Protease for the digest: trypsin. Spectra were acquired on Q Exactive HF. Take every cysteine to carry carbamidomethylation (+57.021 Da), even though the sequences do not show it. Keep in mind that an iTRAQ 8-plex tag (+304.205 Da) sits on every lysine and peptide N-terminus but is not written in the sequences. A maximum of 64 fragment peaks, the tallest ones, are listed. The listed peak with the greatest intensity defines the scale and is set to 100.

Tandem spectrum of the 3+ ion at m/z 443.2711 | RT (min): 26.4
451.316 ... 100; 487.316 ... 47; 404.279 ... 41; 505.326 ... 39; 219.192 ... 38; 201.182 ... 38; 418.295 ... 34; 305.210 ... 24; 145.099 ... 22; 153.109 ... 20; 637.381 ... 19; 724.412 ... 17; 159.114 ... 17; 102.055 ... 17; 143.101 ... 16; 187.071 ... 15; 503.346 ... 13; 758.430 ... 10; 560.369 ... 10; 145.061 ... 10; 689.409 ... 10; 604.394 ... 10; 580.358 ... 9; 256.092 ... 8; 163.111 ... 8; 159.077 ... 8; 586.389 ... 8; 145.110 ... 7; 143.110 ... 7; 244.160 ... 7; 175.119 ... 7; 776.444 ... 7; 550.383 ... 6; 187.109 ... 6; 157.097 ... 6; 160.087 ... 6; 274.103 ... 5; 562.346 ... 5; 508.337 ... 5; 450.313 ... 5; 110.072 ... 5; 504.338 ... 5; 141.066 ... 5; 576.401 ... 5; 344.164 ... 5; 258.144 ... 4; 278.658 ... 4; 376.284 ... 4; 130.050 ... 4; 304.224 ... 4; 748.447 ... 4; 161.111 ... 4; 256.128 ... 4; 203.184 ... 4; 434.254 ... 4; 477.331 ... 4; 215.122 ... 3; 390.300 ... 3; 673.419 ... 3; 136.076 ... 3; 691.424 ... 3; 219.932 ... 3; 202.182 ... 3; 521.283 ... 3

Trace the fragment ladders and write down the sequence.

The uncharged mass of the precursor at m/z 443.2711 (3+) is 1326.791 Da.

Here is the y series, read from the C-terminus and starting from water plus a proton (19.018):
y1 451.316: +432.298 = K(+304.21)
y2 580.358: +129.042 = E
y3 637.381: +57.023 = G
y4 724.412: +87.031 = S
Gap from the last y ion to MH+: 603.39 = possibly L/I + W, after taking off the terminal +304.21

Reading the b ions from the N-terminus, with a proton (1.007) as the start:
b1 418.295: +417.288 = L/I with the terminal +304.21
b2 505.326: +87.031 = S
b3 604.394: +99.068 = V
b4 691.424: +87.030 = S
b5 748.447: +57.023 = G
Delta (MH+ - H2O - last b): 561.34 = possibly E + K(+304.21)

The matching peptide is LSVSGEK; 1326.797 Da is its calculated mass. Telling L from I takes more than these masses.

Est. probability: 99%
Fragment matches:
102.055,immonium E
256.092,internal SGE-H2O
274.103,internal SGE
305.210,tag ion
390.300,a1
418.295,b1
451.316,y1
477.331,a2
487.316,b2-H2O
505.326,b2
562.346,y2-H2O
576.401,a3
580.358,y2
586.389,b3-H2O
604.394,b3
637.381,y3
673.419,b4-H2O
691.424,b4
724.412,y4
748.447,b5